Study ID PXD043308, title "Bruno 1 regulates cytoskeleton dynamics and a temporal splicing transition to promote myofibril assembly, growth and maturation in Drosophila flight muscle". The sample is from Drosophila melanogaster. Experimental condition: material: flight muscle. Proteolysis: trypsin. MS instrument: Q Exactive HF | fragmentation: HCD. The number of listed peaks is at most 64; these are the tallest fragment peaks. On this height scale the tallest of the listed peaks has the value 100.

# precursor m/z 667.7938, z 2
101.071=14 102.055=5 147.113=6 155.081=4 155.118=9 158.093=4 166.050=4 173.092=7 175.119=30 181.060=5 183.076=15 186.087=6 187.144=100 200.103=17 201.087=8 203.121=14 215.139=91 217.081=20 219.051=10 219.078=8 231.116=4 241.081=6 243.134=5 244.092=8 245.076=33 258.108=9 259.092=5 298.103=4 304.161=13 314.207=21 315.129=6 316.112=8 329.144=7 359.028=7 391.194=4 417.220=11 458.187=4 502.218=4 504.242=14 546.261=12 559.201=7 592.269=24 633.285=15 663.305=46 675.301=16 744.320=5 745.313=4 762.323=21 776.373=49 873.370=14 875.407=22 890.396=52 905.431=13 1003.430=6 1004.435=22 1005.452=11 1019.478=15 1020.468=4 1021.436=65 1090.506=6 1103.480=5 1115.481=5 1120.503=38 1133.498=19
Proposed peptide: DEANELASNTDR - high
Modifications: none | Elemental formula: C51H83N17O25 | Monoisotopic mass: 1333.5746 Da | Explained intensity: 22% | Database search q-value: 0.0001 | Species: Drosophila melanogaster | Measured neutral mass: 1333.573 Da
Interpreted peaks:
mz,ion
102.055,E immonium
158.093,y1-17
175.119,y1
217.081,a2
245.076,b2
298.103,b3-18
315.129,internal-EAN
316.112,b3
391.194,y3
559.201,b5
592.269,y5
663.305,y6
905.431,y8
1019.478,y9
1090.506,y10
Probably mixed in: TLVMNTEENQR [z=2] - b2 215.139, b3 314.207, y3 417.220, y4 546.261, y5 675.301, y7 890.396, y8 1021.436, y9 1120.503